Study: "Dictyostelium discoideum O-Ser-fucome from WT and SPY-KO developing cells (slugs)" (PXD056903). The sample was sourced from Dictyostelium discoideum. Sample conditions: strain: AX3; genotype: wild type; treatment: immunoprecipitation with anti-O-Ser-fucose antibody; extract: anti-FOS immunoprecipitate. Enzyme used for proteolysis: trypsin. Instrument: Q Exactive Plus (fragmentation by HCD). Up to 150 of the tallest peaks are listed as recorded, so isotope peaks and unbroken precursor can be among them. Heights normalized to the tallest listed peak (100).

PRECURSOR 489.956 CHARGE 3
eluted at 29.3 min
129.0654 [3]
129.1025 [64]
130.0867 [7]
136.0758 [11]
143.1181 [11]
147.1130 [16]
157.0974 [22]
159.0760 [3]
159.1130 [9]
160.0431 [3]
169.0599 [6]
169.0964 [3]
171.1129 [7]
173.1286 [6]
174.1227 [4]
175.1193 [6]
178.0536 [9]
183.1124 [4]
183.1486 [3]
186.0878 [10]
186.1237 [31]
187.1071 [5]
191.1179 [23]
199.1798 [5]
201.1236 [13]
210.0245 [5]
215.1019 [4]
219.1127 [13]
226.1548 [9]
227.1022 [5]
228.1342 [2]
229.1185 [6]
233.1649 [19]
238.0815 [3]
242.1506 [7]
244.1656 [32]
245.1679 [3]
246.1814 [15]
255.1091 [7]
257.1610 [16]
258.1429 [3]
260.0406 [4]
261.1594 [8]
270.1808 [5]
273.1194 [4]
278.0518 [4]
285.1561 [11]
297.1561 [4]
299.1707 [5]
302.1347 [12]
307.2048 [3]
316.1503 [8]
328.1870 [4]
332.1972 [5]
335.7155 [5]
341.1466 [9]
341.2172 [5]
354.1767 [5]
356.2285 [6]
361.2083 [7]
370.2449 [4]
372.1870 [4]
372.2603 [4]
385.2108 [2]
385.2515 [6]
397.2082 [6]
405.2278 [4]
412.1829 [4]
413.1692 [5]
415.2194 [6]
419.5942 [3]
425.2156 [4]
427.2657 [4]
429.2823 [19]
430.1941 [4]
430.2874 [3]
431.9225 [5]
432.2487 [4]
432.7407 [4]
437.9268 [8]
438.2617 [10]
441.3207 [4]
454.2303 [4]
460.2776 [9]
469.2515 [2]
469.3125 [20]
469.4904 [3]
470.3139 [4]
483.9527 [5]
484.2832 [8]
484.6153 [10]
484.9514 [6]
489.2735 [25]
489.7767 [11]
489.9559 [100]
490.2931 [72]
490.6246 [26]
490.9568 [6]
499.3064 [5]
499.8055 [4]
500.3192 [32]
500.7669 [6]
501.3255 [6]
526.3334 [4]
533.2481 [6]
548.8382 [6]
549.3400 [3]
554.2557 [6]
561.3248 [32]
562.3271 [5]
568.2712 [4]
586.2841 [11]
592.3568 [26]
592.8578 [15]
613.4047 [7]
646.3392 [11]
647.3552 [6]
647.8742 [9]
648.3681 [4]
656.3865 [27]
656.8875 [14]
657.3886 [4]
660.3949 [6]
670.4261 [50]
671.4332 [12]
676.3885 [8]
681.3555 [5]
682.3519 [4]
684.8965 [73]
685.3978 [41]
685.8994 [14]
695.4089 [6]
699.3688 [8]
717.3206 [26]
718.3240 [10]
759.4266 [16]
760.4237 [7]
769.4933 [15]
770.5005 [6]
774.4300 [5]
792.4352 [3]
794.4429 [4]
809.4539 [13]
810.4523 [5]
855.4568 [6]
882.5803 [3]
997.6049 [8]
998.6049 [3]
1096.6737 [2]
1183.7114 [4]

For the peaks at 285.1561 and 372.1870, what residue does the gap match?
Difference 87.0309, in line with serine (S) (residue mass 87.0320).

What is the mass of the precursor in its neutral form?
(m/z − 1.00728) × 3 = 1466.846 Da.

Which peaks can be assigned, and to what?
ion	m/z
precursor+++	489.9559
y14++	684.8965
precursor+++ iso1	490.2931
a2	129.1025
y7	670.4261
y14++ iso1	685.3978
y5	500.3192
y2	244.1656
internal-GK	186.1237
y13++	656.3865
y12++	592.3568
precursor+++ iso2	490.6246
b2	157.0974
y4	429.2823
y1	147.1130
a3	257.1610
y12++ iso1	592.8578
y8	769.4933
y14++ iso2	685.8994
y13++ iso1	656.8875
internal-DI-CO	201.1236
y7 iso1	671.4332
internal-SVD	302.1347
b6	586.2841
internal-GL-CO	143.1181
b3	285.1561
precursor-NH3+++ iso1	484.6153
internal-GQ	186.0878
y13+++ iso1	438.2617
y2-H2O	226.1548
y13-NH3++	647.8742
internal-SV-CO	159.1130
b7	699.3688
precursor-NH3+++	484.2832
y13+++	437.9268
y14-NH3++	676.3885
y10	997.6049
y5-NH3++	242.1506
internal-GQS-H2O	255.1091
y1-NH3	130.0867
y6	613.4047
internal-GL	171.1129
y5 iso1	501.3255
internal-DI	229.1185
y8 iso1	770.5005
precursor-NH3+++ iso2	484.9514
y11++	548.8382
y8++	385.2515
b9	855.4568
internal-SVDI	415.2194
precursor+++ iso3	490.9568
precursor-H2O+++	483.9527
y7++	335.7155
b4-H2O	354.1767
y10++	499.3064
internal-SV	187.1071
internal-VGLA	341.2172
b7-H2O	681.3555
internal-IVG	270.1808
internal-GLAG	299.1707
internal-VDI	328.1870
y12	1183.7114
internal-LAGK	370.2449
b4	372.1870
internal-VD	215.1019
internal-GQS	273.1194
b6-H2O	568.2712
y3	372.2603
b5-NH3	454.2303
y13++ iso2	657.3886
internal-QSVD	430.1941
y10++ iso1	499.8055
y6++	307.2048
internal-AG	129.0654
y4 iso1	430.2874
y9	882.5803
y10 iso1	998.6049
y11++ iso1	549.3400
internal-SV-H2O	169.0964
y2 iso1	245.1679
internal-DIVG	385.2108
y11	1096.6737

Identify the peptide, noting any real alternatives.
VGQSVDIVGLAGKPK
Probability correct: 0.99
Likely co-fragmented peptide: KVQIPENVTVDVK, charge 3, m/z 490.28; its peaks: y2 246.1814, b3 356.2285, y3 361.2083, y4 460.2776, b4 469.3125, y5 561.3248, y6 660.3949, b6 695.4089, b7 809.4539